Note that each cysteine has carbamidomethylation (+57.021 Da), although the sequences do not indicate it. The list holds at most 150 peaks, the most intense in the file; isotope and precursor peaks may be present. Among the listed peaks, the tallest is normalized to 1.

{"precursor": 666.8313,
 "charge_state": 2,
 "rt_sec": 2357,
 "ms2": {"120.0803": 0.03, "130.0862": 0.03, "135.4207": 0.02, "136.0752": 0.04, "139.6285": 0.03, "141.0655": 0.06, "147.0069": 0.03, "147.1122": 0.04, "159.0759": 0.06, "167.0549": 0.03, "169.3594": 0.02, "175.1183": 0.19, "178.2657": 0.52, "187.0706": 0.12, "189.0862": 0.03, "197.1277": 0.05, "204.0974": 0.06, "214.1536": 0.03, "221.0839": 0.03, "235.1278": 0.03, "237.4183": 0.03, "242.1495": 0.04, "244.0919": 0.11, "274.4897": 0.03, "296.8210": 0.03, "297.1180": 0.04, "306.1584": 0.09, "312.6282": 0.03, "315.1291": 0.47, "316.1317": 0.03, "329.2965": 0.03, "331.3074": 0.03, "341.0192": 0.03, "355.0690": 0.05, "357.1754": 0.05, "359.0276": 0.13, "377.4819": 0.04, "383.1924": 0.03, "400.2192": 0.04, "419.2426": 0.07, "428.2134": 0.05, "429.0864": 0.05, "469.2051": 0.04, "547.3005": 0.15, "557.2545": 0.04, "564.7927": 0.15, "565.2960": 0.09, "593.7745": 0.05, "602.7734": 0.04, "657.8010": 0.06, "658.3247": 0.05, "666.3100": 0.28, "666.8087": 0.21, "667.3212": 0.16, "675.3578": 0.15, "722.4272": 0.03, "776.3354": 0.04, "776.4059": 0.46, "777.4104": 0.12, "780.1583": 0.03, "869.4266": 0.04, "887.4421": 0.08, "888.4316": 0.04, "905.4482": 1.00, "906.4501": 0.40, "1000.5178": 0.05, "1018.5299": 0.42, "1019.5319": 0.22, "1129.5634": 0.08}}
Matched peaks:
175.1183	y1 +R
306.1584	y2 +M
419.2426	y3 +L
547.3005	y4 +Q
675.3578	y5 +Q
776.4059	y6 +T
905.4482	y7 +E
1018.5299	y8 +I
187.0706	b2 +AD
315.1291	b3 +Q
428.2134	b4 +I
557.2545	b5 +E
887.4421	y7-H2O
1000.5178	y8-H2O
1129.5634	y9-NH3
564.7927	y9-H2O++
297.1180	b3-H2O
159.0759	a2
400.2192	a4
214.1536	int. QI-CO
242.1495	int. QI
244.0919	int. DQ
357.1754	int. DQI
316.1317	b3 isotope
565.2960	y9-H2O++ isotope
777.4104	y6 isotope
906.4501	y7 isotope
1019.5319	y8 isotope
Proposed sequence: ADQIETQQLMR (0.99)
PTMs: none | Intensity explained: 64% | Backbone bonds with an ion: 9 of 10 | Measured neutral mass: 1331.648 Da

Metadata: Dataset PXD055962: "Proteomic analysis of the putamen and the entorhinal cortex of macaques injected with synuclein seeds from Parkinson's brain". Sample conditions: organism: Papio (baboon). Enzyme used for proteolysis: trypsin. The measurements used Orbitrap Fusion Lumos as the mass spectrometer and HCD for fragmentation.